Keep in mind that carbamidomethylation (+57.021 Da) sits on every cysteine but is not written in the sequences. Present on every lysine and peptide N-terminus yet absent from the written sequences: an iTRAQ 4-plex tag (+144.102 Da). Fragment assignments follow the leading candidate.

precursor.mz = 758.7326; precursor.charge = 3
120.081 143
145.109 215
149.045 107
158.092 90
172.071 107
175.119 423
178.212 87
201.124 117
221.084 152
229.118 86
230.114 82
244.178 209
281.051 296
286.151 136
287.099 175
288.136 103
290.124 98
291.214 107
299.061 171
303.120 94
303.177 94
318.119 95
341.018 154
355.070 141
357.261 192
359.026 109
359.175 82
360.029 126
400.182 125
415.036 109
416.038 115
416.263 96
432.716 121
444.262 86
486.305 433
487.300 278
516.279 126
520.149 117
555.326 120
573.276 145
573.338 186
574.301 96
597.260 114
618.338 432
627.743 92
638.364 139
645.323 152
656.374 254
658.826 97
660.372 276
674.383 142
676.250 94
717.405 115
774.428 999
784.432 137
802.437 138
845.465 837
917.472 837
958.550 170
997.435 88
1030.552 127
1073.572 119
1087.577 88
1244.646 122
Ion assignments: 175.119 (y1 +R); 303.177 (y2 +Q); 416.263 (y3 +L); 487.300 (y4 +A); 618.338 (y5 +M); 717.405 (y6 +V); 774.428 (y7 +G); 845.465 (y8 +A); 958.550 (y9 +L); 1073.572 (y10 +D); 1244.646 (y12 +GN); 244.178 (b1 +V); 357.261 (b2 +I); 486.305 (b3 +E); 573.338 (b4 +S); 674.383 (b5 +T); 802.437 (b6 +Q); 917.472 (b7 +D); 1030.552 (b8 +L); 1087.577 (b9 +G); 158.092 (y1-NH3); 286.151 (y2-NH3); 555.326 (b4-H2O); 656.374 (b5-H2O); 784.432 (b6-H2O); 172.071 (int. GN); 201.124 (int. DL-CO); 229.118 (int. DL); 230.114 (int. TQ); 287.099 (int. GND); 288.136 (int. GVM); 359.175 (int. AGVM); 400.182 (int. DLGN); 145.109 (intact tag)
Best match: VIESTQDLGNDLAGVMALQR
Estimated probability: 99%
Molecular formula: C93[13C]3H164N27[15N]O33S
Precursor mass error: -2.1 ppm
Share of listed intensity explained: 67%
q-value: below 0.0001
From protein: Spectrin beta chain, non-erythrocytic 1 (Sptbn1, Q62261)
Protein positions: 977-996
Species: Mus musculus

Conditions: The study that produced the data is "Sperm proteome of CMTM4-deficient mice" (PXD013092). Species of origin: Mus musculus. Experimental condition: material: sperm; itraq mix: Cmtm4 knockout and wild type. The peptides come from proteins digested with trypsin. Measured on Q Exactive.